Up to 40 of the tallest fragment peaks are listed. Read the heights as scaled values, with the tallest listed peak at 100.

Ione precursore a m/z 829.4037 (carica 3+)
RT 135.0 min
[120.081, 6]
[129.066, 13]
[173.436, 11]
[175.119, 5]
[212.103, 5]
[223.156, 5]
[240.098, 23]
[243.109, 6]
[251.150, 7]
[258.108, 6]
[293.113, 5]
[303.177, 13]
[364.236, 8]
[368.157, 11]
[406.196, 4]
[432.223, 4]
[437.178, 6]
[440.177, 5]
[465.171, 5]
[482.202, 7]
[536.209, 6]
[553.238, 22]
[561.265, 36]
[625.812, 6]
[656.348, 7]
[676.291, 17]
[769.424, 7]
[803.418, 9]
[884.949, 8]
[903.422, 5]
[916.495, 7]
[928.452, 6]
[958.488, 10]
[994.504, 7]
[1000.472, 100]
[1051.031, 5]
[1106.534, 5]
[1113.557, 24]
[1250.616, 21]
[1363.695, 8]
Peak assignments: y8 = 1000.472, y4 = 561.265, y9 = 1113.557, b2-H2O = 240.098, b5-H2O = 553.238, y10 = 1250.616, y5 = 676.291, y2 = 303.177, b3-H2O = 368.157, y15^2+ = 958.488, y13^2+ = 803.418, y14^2+ = 884.949, internal-ILH = 364.236, y11 = 1363.695, internal-LH = 251.150, b4-H2O = 482.202, y10^2+ = 625.812, b2 = 258.108, internal-QN = 243.109, immonium F = 120.081, internal-YE = 293.113, y7 = 903.422, internal-PN = 212.103, internal-LH-CO = 223.156, y18-NH3^2+ = 1106.534, y17^2+ = 1051.031, y1 = 175.119, y3 = 432.223, internal-YEI = 406.196
Match: EQQNAFYEILHLPNLN(+0.98)EEQR (99%)
Elemental formula: C109H164N30O37
Explained intensity: 83%
Bonds covered: 15 of 19
Protein: Immunoglobulin G-binding protein A (spa, P38507)
Residues: 219-238
Precursor neutral mass: 2485.189 Da

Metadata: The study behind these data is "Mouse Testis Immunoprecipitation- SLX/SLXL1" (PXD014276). Organism of origin: Mus musculus. Recorded for this sample: material: testis lysate; treatment: SLX/SLXL1 antibody immunoprecipitation. Digestion enzyme: trypsin. The spectra were recorded with HCD fragmentation.